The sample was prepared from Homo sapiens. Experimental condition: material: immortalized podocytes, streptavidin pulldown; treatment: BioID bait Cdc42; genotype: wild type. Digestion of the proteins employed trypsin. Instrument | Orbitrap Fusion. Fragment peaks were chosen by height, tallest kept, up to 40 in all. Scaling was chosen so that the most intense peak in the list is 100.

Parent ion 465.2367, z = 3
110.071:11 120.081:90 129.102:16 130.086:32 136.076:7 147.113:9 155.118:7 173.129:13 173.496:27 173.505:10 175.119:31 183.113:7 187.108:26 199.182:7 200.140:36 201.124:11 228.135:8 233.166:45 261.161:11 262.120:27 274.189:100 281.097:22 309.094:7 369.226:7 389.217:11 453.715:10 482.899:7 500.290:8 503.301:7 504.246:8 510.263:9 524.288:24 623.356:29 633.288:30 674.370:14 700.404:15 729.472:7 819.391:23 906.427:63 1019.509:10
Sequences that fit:
#1 LFNLSK(cm)EDDVR (confidence 75%)
#2 none of these (confidence 25%)
Precursor neutral mass: 1392.688 Da
Annotation: 175.119: y1; 274.189: y2; 389.217: y3; 504.246: y4; 633.288: y5; 819.391: y6; 906.427: y7; 453.715: y7(2+); 1019.509: y8; 510.263: y8(2+); 261.161: b2; 233.166: a2; 173.129: int(LS-CO); 183.113: int(LS-H2O); 200.140: int(NL-CO); 201.124: int(LS); 228.135: int(NL); 262.120: int(FN); 120.081: Imm-F